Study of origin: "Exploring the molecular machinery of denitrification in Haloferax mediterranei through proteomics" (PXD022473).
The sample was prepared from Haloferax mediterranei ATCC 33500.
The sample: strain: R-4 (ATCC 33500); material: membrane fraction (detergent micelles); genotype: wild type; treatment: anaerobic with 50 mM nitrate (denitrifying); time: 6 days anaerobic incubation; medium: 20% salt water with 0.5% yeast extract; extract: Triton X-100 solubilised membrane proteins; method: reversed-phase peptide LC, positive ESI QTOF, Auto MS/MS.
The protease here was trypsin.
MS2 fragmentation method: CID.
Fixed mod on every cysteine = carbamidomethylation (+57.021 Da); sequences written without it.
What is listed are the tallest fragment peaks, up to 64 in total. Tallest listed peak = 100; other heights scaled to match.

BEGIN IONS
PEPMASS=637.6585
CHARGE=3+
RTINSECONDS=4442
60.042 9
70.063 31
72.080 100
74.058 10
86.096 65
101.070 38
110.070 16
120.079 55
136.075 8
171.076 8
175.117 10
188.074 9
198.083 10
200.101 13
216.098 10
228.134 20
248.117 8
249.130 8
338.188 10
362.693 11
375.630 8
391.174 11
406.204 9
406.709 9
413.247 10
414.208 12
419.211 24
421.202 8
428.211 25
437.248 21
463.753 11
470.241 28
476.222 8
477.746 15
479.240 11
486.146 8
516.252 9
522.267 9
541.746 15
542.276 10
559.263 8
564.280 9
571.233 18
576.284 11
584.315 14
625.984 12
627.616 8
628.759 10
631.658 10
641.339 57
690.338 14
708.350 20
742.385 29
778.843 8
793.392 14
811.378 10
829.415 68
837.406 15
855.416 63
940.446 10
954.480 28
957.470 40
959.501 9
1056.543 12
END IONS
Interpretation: IAHGPMTFVQSTGFVYR
Match confidence: 99%
PTMs: none; Formula: C88H131N23O23S; Calculated mass: 1909.9509 Da; Mass error: +1.5 ppm; Intensity explained: 75%; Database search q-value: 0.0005; Protein: Monoamine oxidase (maoC2, I3RB72); Residues: 60-76; Observed mass: 1909.954 Da; Stretches of unproven order: I1-T7, V15-Y16
Matched peaks: immonium P = 70.06, immonium V = 72.08, immonium T = 74.06, immonium L/I = 86.10, immonium Q = 101.07, immonium H = 110.07, immonium F = 120.08, immonium Y = 136.08, y1 = 175.12, int QS = 216.10, int VQ = 228.13, y6-H2O^2+ = 362.69, y7-H2O^2+ = 406.20, y7-H2O^2+ iso1 = 406.71, b8-H2O^2+ = 419.21, b8^2+ = 428.21, y3 = 437.25, y8-H2O^2+ = 470.24, b9^2+ = 477.75, y8^2+ = 479.24, b11-H2O^2+ = 576.28, y4 = 584.32, precursor-H2O^3+ = 631.66, y5 = 641.34, b7-H2O = 690.34, b7 = 708.35, y6 = 742.39, y7 = 829.42, b8-H2O = 837.41, b8 = 855.42, y8-NH3 = 940.45, b9 = 954.48, y8 = 957.47, y9 = 1056.54